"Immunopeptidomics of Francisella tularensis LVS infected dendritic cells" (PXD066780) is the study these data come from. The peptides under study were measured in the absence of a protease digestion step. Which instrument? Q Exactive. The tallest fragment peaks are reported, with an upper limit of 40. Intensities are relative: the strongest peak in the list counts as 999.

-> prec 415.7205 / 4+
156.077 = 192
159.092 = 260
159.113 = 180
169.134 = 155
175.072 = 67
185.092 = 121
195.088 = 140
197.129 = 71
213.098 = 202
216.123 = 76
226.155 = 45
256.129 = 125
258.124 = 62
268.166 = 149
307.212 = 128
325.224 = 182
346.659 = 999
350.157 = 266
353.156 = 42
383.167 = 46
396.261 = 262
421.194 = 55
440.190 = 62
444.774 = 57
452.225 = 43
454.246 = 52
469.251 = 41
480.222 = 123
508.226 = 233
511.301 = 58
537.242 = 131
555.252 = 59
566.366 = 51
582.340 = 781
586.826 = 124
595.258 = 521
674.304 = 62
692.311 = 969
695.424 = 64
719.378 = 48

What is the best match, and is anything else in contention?
#1 KPVAWLSSVPSSAHGH - 99%

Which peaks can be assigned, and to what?
m/z 346.659: y7++
m/z 692.311: y7
m/z 582.340: b5
m/z 595.258: y6
m/z 350.157: y3
m/z 396.261: b4
m/z 159.092: immonium W
m/z 508.226: y5
m/z 213.098: y2
m/z 156.077: y1
m/z 325.224: b3
m/z 169.134: int PV-CO
m/z 268.166: int PVA
m/z 195.088: y2-H2O
m/z 537.242: int PSSAHG
m/z 307.212: b3-H2O
m/z 480.222: int PSSAH
m/z 185.092: int PS
m/z 197.129: int PV
m/z 175.072: int SS
m/z 695.424: b6
m/z 258.124: int AW
m/z 674.304: y7-H2O
m/z 421.194: y4
m/z 454.246: int PVAW
m/z 383.167: int SSAH
m/z 226.155: b2
m/z 353.156: int SAHG

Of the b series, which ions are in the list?
b2, b3, b4, b5 and b6.